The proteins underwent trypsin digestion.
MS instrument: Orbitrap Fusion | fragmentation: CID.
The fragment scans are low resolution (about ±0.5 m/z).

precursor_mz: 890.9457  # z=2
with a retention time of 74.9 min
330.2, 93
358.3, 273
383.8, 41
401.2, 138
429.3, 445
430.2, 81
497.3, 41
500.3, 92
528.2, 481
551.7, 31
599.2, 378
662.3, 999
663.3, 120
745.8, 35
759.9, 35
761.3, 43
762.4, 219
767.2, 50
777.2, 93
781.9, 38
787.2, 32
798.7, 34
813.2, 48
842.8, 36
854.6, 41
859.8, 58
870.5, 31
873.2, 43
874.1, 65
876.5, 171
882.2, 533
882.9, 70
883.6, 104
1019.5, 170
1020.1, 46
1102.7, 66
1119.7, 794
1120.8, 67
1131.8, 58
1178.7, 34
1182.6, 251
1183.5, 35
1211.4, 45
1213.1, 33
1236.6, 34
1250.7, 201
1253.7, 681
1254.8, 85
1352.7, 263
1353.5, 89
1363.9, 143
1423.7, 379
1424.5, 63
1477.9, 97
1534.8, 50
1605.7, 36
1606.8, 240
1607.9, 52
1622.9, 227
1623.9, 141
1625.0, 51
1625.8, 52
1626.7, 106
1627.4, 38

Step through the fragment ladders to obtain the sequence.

Converting the precursor at m/z 890.9457 (2+) to neutral mass gives 1779.877 Da.

y series, C-terminal residue first, counted from water plus a proton (19.018):
y(n) 662.3: +643.3 = a gap, left open
y(n) 777.2: +114.9 = D
y(n) 1019.5: +242.3 = a gap that could be E + L/I, or N + Q
y(n) 1182.6: +163.1 = Y
y(n) 1253.7: +71.1 = A
y(n) 1352.7: +99.0 = V
y(n) 1423.7: +71.0 = A
Delta mass, final y ion to intact peptide (MH+): 357.2 = Q with the terminal +229.16

b-ion series, N-terminus onward, starting at 1.007 (a proton):
b1 358.3: +357.3 = Q with the terminal +229.16
b2 429.3: +71.0 = A
b3 528.2: +98.9 = V
b4 599.2: +71.0 = A
b5 762.4: +163.2 = Y
b6 876.5: +114.1 = N
b8 1119.7: +243.2 = a gap that could be D + Q, or E + N, or G + W, or R + S
b9 1250.7: +131.0 = M
b10 1363.9: +113.2 = L/I
b11 1477.9: +114.0 = N
b12 1606.8: +128.9 = E
Step from the final b ion to the whole peptide (MH+ - H2O): 156.1 = R

The complement of y 777.2 lies 128.2 from b 876.5: Q

The matching peptide is [TMT6plex]-QAVAYNQDMINER; 1779.878 Da is its calculated mass. The ladders do not distinguish L from I.

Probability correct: 99%
Fragment matches:
330.2	a1
358.3	b1
401.2	a2 or y3-NH3
429.3	b2
430.2	b2 isotope
500.3	a3
528.2	b3
599.2	b4
662.3	y5
663.3	y5 isotope
762.4	b5
777.2	y6
876.5	b6
882.2	p-H2O(2+)
1019.5	y8
1102.7	b8-NH3
1119.7	b8
1120.8	b8 isotope
1182.6	y9
1183.5	y9 isotope
1236.6	y10-NH3
1250.7	b9
1253.7	y10
1254.8	y10 isotope
1352.7	y11
1363.9	b10
1423.7	y12
1424.5	y12 isotope
1477.9	b11
1606.8	b12
1607.9	b12 isotope